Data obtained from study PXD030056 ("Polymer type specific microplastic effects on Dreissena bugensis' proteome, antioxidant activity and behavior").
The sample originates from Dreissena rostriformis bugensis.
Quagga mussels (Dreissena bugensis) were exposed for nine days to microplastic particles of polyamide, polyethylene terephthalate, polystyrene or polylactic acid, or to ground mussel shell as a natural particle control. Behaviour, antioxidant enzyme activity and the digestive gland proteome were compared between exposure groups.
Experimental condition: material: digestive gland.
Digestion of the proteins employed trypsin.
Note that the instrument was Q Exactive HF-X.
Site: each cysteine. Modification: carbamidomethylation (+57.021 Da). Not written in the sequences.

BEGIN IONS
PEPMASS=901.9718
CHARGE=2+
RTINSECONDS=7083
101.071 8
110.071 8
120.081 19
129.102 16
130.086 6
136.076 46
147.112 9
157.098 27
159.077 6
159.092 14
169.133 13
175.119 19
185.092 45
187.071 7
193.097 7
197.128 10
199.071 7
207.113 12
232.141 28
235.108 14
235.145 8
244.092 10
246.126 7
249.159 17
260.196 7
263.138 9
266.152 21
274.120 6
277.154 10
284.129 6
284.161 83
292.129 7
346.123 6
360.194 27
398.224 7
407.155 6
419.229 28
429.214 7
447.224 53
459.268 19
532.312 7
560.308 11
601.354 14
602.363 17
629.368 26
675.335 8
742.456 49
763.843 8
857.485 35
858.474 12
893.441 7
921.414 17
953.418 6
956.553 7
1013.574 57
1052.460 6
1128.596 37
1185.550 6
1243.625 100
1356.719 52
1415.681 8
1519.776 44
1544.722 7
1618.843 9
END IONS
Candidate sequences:
- SPVYVDEGVDLGIVANR, probability 0.80
- SPVYVEDGVDLGIVANR, probability 0.20
The peaks leave doubt about the order of one residue pair.
Fragment matches under the best match: 136.076 imm Y | 157.098 a2 | 159.077 EG-28 internal | 169.133 PV-28 internal | 175.119 y1 | 185.092 b2 | 187.071 EG internal | 197.128 PV internal | 235.145 VY-28 internal | 263.138 VY internal | 266.152 b3-18 | 284.161 b3 | 360.194 PVY internal | 419.229 a4 | 429.214 b4-18 | 447.224 b4 | 459.268 y4 | 629.368 y6 | 742.456 y7 | 857.485 y8 | 956.553 y9 | 1013.574 y10 | 1356.719 y13 | 1519.776 y14 | 1618.843 y15